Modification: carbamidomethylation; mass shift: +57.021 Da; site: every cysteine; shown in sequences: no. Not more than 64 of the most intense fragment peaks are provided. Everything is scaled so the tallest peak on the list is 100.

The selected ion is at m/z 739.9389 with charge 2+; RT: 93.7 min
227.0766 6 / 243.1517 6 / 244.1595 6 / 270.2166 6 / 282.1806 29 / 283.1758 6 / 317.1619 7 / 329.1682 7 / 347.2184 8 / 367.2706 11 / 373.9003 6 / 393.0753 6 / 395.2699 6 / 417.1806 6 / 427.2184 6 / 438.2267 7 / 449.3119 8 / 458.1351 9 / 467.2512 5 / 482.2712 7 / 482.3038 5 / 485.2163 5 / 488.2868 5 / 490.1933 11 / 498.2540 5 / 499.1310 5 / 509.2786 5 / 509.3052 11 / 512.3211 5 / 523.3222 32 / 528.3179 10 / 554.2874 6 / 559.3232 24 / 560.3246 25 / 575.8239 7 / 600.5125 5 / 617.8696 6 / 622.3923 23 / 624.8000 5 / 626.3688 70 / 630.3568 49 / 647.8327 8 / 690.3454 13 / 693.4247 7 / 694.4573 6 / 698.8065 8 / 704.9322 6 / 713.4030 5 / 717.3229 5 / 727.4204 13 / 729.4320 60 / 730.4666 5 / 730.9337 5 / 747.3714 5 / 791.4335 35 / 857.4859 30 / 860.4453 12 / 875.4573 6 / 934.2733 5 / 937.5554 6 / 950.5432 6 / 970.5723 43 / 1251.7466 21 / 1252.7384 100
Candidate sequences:
* NLPALLQVAPFAPK, probable, 90%
Monoisotopic mass: 1477.8657 Da | Share of listed intensity explained: 45% | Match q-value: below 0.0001 | From protein: Sphingolipid C4-hydroxylase sur2 (sur2, O94298) | Location: 109-122 | Taxon: Schizosaccharomyces pombe
Ions assigned: 559.3232 -> y5, 630.3568 -> y6, 729.4320 -> y7, 857.4859 -> y8, 970.5723 -> y9, 1251.7466 -> y12, 626.3688 -> y12^2, 509.3052 -> b5, 622.3923 -> b6, 617.8696 -> y12-17^2, 730.9337 -> p-18^2, 282.1806 -> int LPA, 523.3222 -> int PALLQ

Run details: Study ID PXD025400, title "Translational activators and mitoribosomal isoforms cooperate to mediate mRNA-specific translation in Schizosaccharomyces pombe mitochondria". Sample origin: Schizosaccharomyces pombe 927. The sample: material: mitochondria; extract: anti-cMyc immunoprecipitate. The proteins were cleaved with trypsin. Instrument used: timsTOF Pro.